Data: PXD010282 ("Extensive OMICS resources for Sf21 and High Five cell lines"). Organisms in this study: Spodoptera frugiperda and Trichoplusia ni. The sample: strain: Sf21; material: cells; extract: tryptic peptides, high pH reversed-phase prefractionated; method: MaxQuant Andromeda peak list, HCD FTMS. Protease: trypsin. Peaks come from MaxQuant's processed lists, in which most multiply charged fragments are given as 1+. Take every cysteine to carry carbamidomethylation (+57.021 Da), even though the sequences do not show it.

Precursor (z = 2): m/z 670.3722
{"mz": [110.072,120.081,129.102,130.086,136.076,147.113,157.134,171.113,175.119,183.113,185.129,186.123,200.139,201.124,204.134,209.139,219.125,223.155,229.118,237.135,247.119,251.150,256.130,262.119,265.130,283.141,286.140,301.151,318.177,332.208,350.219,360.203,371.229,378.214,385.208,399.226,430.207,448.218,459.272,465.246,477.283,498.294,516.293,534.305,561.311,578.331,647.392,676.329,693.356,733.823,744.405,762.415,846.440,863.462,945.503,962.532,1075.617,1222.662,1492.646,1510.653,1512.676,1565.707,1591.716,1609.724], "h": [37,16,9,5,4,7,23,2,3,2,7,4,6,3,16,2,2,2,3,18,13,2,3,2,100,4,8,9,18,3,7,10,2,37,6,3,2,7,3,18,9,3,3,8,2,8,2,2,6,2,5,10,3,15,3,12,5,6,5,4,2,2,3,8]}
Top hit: (+27.99)-VHLVGIDIFNGK (85%)
Modified residues: formylation on the N-terminus; Intensity explained: 82%; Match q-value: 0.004
Fragment annotation: immonium H (110.072), immonium F (120.081), y1-H2O (129.102), y1-NH3 (130.086), y1 (147.113), internal GI (171.113), y2-H2O (186.123), internal ID-CO (201.124), y2 (204.134), internal HL-CO (223.155), internal ID (229.118), a2 (237.135), b2-H2O (247.119), internal HL (251.150), internal FN (262.119), b2 (265.130), internal GID (286.140), y3-NH3 (301.151), y3 (318.177), a3 (350.219), b3-H2O (360.203), b3 (378.214), internal VGID (385.208), internal GIDI (399.226), y4-NH3 (448.218), b4-H2O (459.272), y4 (465.246), b4 (477.283), b5-H2O (516.293), b5 (534.305), y5 (578.331), b6 (647.392), y6-NH3 (676.329), y6 (693.356), b7-H2O (744.405), b7 (762.415), y8-NH3 (846.440), y8 (863.462), y9-NH3 (945.503), y9 (962.532), y10 (1075.617)